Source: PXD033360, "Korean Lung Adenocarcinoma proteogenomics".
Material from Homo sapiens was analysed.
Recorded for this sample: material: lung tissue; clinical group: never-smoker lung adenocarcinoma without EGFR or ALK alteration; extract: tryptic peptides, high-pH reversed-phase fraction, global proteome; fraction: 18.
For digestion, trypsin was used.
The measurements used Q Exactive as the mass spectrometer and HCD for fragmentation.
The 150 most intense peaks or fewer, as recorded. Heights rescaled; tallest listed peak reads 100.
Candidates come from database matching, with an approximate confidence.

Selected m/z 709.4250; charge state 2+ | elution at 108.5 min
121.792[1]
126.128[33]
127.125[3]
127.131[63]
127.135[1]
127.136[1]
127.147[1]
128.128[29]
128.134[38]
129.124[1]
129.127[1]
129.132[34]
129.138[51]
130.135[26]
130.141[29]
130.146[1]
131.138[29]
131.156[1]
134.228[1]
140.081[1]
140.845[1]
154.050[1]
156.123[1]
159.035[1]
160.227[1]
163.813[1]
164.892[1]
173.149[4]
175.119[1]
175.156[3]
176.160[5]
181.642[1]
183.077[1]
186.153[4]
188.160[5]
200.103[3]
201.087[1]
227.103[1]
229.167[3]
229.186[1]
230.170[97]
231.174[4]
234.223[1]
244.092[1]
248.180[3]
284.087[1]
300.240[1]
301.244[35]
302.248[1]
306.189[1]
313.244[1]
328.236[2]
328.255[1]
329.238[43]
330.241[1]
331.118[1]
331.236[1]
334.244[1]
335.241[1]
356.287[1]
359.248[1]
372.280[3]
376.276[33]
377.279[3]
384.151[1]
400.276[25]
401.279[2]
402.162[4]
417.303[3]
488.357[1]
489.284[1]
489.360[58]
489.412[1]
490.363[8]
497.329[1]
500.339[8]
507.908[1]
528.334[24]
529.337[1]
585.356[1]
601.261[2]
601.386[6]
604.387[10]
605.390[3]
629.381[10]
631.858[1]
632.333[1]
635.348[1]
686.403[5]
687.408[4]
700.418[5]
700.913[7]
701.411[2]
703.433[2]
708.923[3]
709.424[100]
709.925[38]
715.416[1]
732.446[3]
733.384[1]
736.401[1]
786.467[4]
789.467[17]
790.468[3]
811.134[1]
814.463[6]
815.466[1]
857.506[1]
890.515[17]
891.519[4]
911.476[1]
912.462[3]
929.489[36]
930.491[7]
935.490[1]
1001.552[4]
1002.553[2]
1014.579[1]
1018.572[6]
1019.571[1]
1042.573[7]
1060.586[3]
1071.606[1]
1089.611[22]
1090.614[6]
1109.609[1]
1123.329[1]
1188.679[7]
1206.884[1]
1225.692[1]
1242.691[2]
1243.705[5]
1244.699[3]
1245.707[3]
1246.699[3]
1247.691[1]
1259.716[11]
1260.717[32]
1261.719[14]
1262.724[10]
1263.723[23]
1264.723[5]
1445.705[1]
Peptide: [TMT6plex]-VAQTGQDLK[TMT6plex] [0.99]
Molecular formula: C56[13C]8H110N14[15N]2O19; Mass error: +0.9 ppm; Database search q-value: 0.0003; Residues the ladder does not order: none
Annotation: 126.128 (tag reporter), 127.125 (tag reporter), 127.131 (tag reporter), 127.135 (tag reporter), 127.136 (tag reporter), 128.128 (tag reporter), 128.134 (tag reporter), 129.124 (tag reporter), 129.127 (tag reporter), 129.132 (tag reporter), 129.138 (tag reporter), 130.135 (tag reporter), 130.141 (tag reporter), 130.146 (tag reporter), 131.138 (tag reporter), 200.103 (int(AQ)), 230.170 (intact tag), 231.174 (intact tag 13C), 244.092 (int(QD)), 301.244 (a1), 302.248 (a1 13C), 329.238 (b1), 330.241 (b1 13C), 359.248 (y1-NH3), 372.280 (a2), 376.276 (y1), 377.279 (y1 13C), 400.276 (b2), 401.279 (b2 13C), 402.162 (int(TGQD)), 489.360 (y2), 490.363 (y2 13C), 500.339 (a3), 528.334 (b3), 529.337 (b3 13C), 601.386 (a4), 604.387 (y3), 605.390 (y3 13C), 629.381 (b4), 686.403 (b5), 687.408 (b5 13C), 700.418 (parent-H2O(2+)), 700.913 (parent-NH3(2+)), 701.411 (parent-NH3(2+) 13C), 709.424 (parent(2+)), 709.925 (parent(2+) 13C), 715.416 (y4-NH3), 732.446 (y4), 786.467 (a6), 789.467 (y5), 790.468 (y5 13C), 814.463 (b6), 815.466 (b6 13C), 890.515 (y6), 891.519 (y6 13C), 911.476 (b7-H2O), 912.462 (b7-NH3), 929.489 (b7), 930.491 (b7 13C), 1001.552 (y7-NH3), 1002.553 (y7-NH3 13C), 1014.579 (a8), 1018.572 (y7), 1019.571 (y7 13C), 1042.573 (b8), 1071.606 (y8-H2O), 1089.611 (y8), 1090.614 (y8 13C)